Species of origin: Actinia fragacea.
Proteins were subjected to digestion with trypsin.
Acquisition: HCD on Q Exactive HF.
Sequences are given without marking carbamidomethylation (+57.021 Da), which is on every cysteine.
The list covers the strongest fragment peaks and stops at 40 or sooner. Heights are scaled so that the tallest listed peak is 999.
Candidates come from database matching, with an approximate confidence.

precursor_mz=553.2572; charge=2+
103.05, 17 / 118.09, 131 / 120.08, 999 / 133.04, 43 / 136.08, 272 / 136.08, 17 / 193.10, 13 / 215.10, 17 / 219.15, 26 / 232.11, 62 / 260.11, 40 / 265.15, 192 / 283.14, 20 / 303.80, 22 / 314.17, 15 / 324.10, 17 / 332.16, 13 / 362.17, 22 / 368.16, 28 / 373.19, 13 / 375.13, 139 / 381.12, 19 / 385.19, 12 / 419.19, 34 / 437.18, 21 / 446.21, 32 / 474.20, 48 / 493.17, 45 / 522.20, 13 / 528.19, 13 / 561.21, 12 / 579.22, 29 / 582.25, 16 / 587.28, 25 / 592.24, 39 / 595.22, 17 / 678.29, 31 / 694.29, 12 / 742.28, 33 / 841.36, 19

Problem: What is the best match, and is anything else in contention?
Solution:
  CVDVFGYFV 99%

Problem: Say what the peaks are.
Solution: 120.08 is F immonium, 136.08 is Y immonium, 265.15 is y2, 375.13 is b3, 118.09 is y1, 232.11 is a2, 474.20 is b4, 133.04 is a1, 260.11 is b2, 419.19 is int. DVFG, 446.21 is a4, 678.29 is b6, 368.16 is int. FGY, 362.17 is int. DVF, 841.36 is b7, 215.10 is int. VD, 314.17 is int. VDV